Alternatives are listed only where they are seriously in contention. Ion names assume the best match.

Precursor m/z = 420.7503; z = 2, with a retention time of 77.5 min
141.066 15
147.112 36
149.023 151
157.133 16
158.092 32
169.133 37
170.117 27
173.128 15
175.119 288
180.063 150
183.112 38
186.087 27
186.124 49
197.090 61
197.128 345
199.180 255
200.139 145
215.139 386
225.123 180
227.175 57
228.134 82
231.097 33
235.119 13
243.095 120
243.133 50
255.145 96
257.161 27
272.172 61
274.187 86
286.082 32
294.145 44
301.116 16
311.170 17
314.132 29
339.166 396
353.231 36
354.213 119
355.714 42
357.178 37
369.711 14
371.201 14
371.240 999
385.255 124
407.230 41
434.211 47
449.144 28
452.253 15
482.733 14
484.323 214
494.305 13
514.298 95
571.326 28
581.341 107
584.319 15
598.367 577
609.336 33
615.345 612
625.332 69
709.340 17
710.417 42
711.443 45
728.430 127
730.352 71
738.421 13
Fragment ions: 371.24 [y_3], 598.37 [y_5], 339.17 [b_3-18], 215.14 [a_2], 197.13 [int PV], 175.12 [y_1], 484.32 [y_4], 225.12 [b_2-18], 200.14 [int LN-28], 354.21 [y_3-17], 581.34 [y_5-17], 274.19 [y_2], 228.13 [int LN], 243.13 [b_2], 711.44 [y_6], 169.13 [int PV-28], 357.18 [b_3], 353.23 [y_3-18], 158.09 [y_1-17], 257.16 [y_2-17], 452.25 [b_4-18]
Candidate sequences:
1) ELNLPVR | firm, 99%
PTMs: none; Molecular formula: C37H65N11O11; Calculated monoisotopic mass: 839.4865 Da; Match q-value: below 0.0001; Protein: Tryptophan 2-monooxygenase (B9G79_06550, A0A1Z3N762); Position in protein: 124-130; Observed mass: 839.486 Da

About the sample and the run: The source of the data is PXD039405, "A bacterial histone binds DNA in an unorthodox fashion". Sample details: organism: Bdellovibrio bacteriovorus; material: cells; extract: whole cell extract; method: Q Exactive, HCD, 120 min gradient. The digest was prepared with trypsin. Fragmentation was carried out by HCD.